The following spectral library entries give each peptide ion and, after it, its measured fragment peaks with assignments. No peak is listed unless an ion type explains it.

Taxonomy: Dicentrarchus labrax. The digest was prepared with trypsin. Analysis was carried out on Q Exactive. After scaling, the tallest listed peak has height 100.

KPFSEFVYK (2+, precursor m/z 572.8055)
84.045	19	immonium E-H2O
84.081	100	immonium K-NH3
101.108	4	a1
120.081	4	immonium F
129.102	84	y1-H2O
130.086	21	y1-NH3
136.076	13	immonium Y
147.113	31	y1
226.155	4	b2
310.176	10	y2
508.758	5	y8^2+
736.364	4	b6
772.388	7	y6
835.432	4	b7
919.454	5	y7
1016.509	8	y8
Conf.: 99%